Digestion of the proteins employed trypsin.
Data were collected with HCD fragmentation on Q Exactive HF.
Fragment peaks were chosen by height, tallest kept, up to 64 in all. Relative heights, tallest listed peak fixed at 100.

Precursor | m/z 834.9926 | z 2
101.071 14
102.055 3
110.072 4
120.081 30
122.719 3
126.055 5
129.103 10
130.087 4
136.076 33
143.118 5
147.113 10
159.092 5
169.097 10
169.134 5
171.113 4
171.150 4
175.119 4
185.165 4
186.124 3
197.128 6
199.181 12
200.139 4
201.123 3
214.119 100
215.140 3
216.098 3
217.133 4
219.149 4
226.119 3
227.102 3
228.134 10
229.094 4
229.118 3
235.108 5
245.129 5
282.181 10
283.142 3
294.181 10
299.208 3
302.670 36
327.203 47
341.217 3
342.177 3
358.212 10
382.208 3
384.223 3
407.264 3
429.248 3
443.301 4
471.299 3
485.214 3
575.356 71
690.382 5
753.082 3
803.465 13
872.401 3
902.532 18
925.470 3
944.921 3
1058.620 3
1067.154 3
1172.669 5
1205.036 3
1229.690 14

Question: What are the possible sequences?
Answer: VNIIGNGVVLDPALFK
Probability: 99%

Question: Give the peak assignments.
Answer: 147.11 = y1, 294.18 = y2, 407.26 = y3, 575.36 = y5, 690.38 = y6, 803.47 = y7, 902.53 = y8, 1058.62 = y10, 1172.67 = y11, 1229.69 = y12, 214.12 = b2, 327.20 = b3, 129.10 = y1-H2O, 130.09 = y1-NH3, 186.12 = a2, 299.21 = a3, 143.12 = int. IG-CO, 169.10 = int. PA, 171.11 = int. IG, 200.14 = int. NI-CO, 201.12 = int. LD-CO, 228.13 = int. NI, 229.09 = int. GNG, 229.12 = int. LD, 282.18 = int. PAL, 341.22 = int. NII, 342.18 = int. IGNG, 429.25 = int. PALF, 120.08 = imm. F

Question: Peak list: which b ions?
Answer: b2 and b3.